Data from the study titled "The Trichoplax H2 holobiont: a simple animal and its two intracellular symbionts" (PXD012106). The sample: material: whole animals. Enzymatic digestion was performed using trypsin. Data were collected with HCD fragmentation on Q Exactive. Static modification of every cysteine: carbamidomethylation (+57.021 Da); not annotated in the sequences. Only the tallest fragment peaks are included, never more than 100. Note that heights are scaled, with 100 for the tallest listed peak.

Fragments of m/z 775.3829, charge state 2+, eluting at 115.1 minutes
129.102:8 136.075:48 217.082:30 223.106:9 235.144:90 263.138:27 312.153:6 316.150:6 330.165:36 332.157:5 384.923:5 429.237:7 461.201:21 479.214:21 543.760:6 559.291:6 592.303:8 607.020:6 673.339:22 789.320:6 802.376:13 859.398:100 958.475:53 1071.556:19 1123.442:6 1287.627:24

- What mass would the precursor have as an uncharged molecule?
  With 1.00728 as the proton mass, (m/z − 1.00728) × 2 = 1548.751 Da.

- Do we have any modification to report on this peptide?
  Modifications to report: none.

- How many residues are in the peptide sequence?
  Number of residues: 15.

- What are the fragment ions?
  559.29 y6
673.34 y7 +N
802.38 y8 +E
859.40 y9 +G
958.48 y10 +V
1071.56 y11 +I
1287.63 y13 +SE
263.14 b2 +YV
479.21 b4 +SE
592.30 b5 +I
332.16 b3-H2O
461.20 b4-H2O
235.14 a2
217.08 SE internal
312.15 SEI-H2O internal
316.15 VSE internal
330.17 SEI internal
429.24 VSEI internal
136.08 immonium Y

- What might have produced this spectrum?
  YVSEIVGENGAANAR
Confidence: 99%

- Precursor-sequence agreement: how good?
  Theoretical m/z 775.3839; mass error -1.3 ppm.

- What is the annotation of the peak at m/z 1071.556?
  m/z 1071.556, ion y11, the last 11 residues (IVGENGAANAR), charge 1+.

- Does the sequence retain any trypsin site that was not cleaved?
  No missed sites.